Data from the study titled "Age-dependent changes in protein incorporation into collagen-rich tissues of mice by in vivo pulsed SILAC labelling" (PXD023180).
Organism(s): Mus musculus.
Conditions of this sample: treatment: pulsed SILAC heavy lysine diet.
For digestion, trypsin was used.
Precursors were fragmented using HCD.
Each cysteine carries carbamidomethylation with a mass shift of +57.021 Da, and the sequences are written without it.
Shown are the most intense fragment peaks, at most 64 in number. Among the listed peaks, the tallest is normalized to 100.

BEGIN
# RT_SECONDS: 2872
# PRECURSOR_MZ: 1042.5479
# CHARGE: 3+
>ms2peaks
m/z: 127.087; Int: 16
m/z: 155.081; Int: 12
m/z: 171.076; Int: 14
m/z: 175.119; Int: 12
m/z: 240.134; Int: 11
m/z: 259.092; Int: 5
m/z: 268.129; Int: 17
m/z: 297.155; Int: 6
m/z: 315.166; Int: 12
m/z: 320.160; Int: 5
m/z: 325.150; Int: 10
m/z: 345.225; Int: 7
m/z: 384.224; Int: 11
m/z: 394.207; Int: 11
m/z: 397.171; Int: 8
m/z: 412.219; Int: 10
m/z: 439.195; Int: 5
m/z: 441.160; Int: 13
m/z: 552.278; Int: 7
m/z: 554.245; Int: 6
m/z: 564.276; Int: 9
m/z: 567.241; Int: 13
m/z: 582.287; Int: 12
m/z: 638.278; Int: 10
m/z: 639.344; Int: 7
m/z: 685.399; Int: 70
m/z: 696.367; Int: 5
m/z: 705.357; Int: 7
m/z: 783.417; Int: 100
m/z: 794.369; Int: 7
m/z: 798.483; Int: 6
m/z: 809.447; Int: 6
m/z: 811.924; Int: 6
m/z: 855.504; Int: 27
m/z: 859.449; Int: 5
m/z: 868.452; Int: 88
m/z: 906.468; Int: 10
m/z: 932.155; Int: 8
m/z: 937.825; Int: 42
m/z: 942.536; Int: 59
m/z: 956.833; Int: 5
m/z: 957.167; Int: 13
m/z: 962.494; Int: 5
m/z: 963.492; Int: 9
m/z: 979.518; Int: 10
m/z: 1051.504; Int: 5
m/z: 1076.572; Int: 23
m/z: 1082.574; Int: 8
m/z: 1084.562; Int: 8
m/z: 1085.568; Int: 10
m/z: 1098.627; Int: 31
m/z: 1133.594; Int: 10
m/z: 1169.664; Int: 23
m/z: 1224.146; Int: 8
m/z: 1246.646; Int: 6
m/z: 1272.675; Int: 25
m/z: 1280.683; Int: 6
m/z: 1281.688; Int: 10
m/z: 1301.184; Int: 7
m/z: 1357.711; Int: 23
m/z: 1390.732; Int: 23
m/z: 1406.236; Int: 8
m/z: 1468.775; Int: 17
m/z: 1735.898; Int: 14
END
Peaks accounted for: y1 175.119 | y3 345.225 | y7 685.399 | y8 798.483 | y9 855.504 | y10 942.536 | y12 1098.627 | y13 1169.664 | y16 1468.775 | y17²⁺ 783.417 | y18²⁺ 811.924 | y19 1735.898 | y19²⁺ 868.452 | y28²⁺ 1272.675 | y29²⁺ 1301.184 | y30²⁺ 1357.711 | y31²⁺ 1406.236 | y32³⁺ 956.833 | b4 315.166 | b5 412.219 | b7 582.287 | b16 1390.732 | y14-NH3 1281.688 | y19-H2O²⁺ 859.449 | b3-H2O 240.134 | b4-H2O 297.155 | b5-H2O 394.207 | b7-H2O 564.276 | a5 384.224 | int. GP-CO 127.087 | int. GP 155.081 | int. P[Oxidation]G 171.076 | int. GPP[Oxidation] 268.129 | int. GPP[Oxidation]G 325.150 | int. P[Oxidation]GP[Oxidation]P[Oxidation] 397.171 | int. P[Oxidation]GPP[Oxidation]GE 567.241 | y32³⁺ iso1 957.167
Assignment: GSLGPP[Oxidation]GP[Oxidation]P[Oxidation]GLGGKGLP[Oxidation]GPP[Oxidation]GEAGVSGLP[Oxidation]GGIGLR
Assignment confidence: tentative, 40%
Competing matches: other (tentative, 60%)
Precursor neutral mass: 3124.622 Da